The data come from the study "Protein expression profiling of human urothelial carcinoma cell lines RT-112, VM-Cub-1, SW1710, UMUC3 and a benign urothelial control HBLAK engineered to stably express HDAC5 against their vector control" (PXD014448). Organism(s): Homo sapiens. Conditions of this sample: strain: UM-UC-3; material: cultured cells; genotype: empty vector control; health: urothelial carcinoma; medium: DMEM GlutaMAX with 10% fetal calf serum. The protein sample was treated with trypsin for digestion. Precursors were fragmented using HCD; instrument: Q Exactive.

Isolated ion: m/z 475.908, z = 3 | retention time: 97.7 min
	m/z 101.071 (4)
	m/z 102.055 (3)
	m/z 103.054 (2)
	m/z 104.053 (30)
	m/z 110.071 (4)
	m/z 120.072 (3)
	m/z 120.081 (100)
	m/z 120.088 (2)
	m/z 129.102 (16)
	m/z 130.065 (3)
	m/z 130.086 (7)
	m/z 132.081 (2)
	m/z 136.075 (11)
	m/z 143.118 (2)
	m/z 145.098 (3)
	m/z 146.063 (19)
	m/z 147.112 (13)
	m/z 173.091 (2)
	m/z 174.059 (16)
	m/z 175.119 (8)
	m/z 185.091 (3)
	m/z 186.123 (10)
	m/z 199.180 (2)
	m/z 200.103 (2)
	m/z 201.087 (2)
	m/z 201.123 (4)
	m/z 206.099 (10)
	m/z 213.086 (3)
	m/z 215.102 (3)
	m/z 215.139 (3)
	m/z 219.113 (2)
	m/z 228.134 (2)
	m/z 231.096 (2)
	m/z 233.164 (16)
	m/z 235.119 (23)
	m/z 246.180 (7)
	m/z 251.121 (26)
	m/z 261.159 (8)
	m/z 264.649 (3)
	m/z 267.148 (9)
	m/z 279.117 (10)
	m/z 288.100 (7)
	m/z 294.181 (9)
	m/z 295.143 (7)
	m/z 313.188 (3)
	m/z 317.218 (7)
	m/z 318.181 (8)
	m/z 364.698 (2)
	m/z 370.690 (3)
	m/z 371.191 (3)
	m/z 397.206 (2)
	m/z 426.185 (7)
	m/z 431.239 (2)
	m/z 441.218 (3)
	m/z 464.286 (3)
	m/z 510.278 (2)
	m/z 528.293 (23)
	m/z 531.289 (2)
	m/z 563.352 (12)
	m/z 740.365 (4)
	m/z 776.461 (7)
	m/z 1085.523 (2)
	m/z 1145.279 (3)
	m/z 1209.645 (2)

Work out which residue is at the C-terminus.
Lysine, K.

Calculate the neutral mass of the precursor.
1424.702 Da, the result of (m/z minus 1.00728) times 3.

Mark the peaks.
147.11 (y1+ +K); 294.18 (y2+ +F); 431.24 (y3+ +H); 528.29 (y4+ +P); 264.65 (y4++); 740.37 (y6+ +PD); 370.69 (y6++); 279.12 (b2+ +MF); 426.19 (b3+ +F); 129.10 (y1-H2O+); 130.09 (y1-NH3+); 251.12 (a2+); 185.09 (internal-PD-CO); 213.09 (internal-PD); 233.16 (internal-FL-CO); 235.12 (internal-PH); 261.16 (internal-FL); 267.15 (internal-FF-CO); 295.14 (internal-FF); 104.05 (imm. M); 110.07 (imm. H); 120.08 (imm. F)

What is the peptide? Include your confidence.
{"MFFLFPDPHFK": "99%"}

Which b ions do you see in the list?
b2 and b3.

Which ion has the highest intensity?
You are looking at imm. F at m/z 120.081, which corresponds to the immonium ion of phenylalanine.